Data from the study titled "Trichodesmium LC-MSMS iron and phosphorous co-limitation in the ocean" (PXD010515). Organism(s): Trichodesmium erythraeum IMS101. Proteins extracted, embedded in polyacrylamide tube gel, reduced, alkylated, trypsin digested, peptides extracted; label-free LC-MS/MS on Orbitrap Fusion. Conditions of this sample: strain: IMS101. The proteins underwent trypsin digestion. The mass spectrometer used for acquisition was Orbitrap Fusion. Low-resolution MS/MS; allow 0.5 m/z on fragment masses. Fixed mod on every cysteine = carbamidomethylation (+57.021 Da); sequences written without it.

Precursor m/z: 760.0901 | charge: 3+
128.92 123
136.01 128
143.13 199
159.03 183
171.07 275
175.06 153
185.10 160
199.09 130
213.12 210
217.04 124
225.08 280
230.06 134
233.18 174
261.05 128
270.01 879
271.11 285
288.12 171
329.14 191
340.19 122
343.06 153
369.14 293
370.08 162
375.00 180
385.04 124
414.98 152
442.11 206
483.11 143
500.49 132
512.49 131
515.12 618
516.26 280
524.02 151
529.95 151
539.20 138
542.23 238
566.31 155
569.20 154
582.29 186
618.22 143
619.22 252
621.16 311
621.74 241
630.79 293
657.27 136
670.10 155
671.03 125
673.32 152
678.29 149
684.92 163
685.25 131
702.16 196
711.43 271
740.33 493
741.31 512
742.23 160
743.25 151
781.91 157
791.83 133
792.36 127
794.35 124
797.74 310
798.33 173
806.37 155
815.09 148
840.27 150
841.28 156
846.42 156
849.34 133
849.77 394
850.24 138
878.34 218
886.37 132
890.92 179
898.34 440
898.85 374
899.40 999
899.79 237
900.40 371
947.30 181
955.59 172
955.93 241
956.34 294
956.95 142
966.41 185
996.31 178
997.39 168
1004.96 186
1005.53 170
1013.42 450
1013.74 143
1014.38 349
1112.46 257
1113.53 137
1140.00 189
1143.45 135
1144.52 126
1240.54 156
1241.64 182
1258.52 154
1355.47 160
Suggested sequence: GLVVIVDNLDKVDSAPKPWGR [99%]
Modified residues: none
Formula: C103H168N28O30
Theoretical neutral mass: 2277.2481 Da
Error: +0.2 ppm
Matched intensity: 35%
Bonds covered: 14 of 20
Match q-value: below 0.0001
Neutral mass: 2277.248 Da
Residues whose order the peaks leave open: N8-D10, S14-A15, P16-K17, P18-G20
Assignments:
899.40	y16^2
270.01	b3
515.12	y4
741.31	y20^3
740.33	y6
1013.42	y9
898.34	y8
849.77	y15^2
621.16	y11^2 or b18^3
369.14	b4
516.26	y4 13C
171.07	b2
1112.46	y10
955.93	y17^2
1004.96	y18^2
159.03	imm(W)
1240.54	y11
175.06	y1
678.29	y12^2 or b7-H2O
1113.53	y10 13C
791.83	y14^2
794.35	y7-NH3